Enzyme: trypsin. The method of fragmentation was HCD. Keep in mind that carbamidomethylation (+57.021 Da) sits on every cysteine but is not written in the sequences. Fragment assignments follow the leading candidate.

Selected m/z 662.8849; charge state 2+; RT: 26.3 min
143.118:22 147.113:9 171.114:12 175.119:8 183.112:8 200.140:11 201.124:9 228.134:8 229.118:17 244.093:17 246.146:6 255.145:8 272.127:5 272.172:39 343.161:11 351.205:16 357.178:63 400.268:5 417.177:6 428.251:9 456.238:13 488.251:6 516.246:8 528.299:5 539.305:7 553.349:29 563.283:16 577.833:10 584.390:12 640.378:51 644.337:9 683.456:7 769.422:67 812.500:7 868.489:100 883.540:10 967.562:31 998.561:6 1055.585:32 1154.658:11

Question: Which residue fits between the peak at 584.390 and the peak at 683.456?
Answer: The separation is 99.066, consistent with valine (V) at residue mass 99.068.

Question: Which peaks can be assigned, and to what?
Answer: y2 (272.172), y10 (1055.585), a2 (143.118), internal-GDA (244.093), b2 (171.114), y5 (584.390), y11 (1154.658), internal-VGDA (343.161), y11(2+) (577.833), y8 (883.540), y1 (175.119), y2-NH3 (255.145), y6 (683.456), y7 (812.500), y9 (998.561), y3 (400.268), y10(2+) (528.299), internal-VGD (272.127)

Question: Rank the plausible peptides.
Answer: GIVGDAEVALKPR, confident
Likely interfering peptide: LDQVVESPAIPR, charge 2, m/z 662.37; its peaks: b2 (229.118), b3 (357.178), y5 (553.349), y6 (640.378), y7 (769.422), y8 (868.489), y9 (967.562)